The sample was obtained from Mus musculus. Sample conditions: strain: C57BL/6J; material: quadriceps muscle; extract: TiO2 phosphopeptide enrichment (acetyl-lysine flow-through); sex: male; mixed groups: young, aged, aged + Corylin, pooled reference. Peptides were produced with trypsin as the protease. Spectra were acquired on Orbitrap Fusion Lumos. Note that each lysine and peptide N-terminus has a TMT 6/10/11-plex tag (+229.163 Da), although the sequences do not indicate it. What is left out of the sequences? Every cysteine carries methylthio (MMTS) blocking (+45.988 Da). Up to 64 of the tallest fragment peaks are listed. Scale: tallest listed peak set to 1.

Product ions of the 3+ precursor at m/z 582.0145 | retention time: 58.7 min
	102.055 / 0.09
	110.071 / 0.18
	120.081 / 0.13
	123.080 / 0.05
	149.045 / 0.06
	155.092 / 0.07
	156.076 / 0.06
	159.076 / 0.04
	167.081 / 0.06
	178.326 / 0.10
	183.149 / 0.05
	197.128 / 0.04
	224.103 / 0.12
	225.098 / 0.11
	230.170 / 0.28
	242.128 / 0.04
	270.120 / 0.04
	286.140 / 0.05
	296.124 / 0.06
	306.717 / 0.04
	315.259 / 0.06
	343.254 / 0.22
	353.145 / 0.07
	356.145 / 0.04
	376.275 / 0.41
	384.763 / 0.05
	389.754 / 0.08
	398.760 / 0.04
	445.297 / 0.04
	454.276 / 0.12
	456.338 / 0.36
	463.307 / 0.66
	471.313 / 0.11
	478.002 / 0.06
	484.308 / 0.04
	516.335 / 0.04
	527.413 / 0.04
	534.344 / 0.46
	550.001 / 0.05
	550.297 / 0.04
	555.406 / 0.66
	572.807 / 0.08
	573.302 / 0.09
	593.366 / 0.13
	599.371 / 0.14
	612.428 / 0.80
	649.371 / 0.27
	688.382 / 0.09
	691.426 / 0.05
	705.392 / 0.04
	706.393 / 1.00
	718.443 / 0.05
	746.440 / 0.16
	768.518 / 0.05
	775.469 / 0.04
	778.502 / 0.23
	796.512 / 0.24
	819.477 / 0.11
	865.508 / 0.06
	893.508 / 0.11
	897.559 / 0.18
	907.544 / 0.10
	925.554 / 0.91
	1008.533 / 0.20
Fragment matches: E immonium (102.055); AS internal (159.076); cleaved tag (230.170); IGD internal (286.140); a1 (315.259); b1 (343.254); y1 (376.275); y2-18 (445.297); b2 (456.338); y2 (463.307); y3-18 (516.335); a3 (527.413); y3 (534.344); b3 (555.406); b4 (612.428); y4 (649.371); y5-18 (688.382); y5 (706.393); a6 (768.518); b6-18 (778.502); b6 (796.512); y6 (819.477); a7 (897.559); b7-18 (907.544); b7 (925.554)
Best candidate: ILVGPSEIGDASK (0.99)
Mods: only the fixed ones
Calculated monoisotopic mass: 1743.0184 Da
Precursor error: +1.9 ppm
Bonds covered: 11 of 12
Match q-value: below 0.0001
From protein: Filamin-C (Flnc, Q8VHX6)
Residues: 2032-2044
Order taken from the database: P5-S6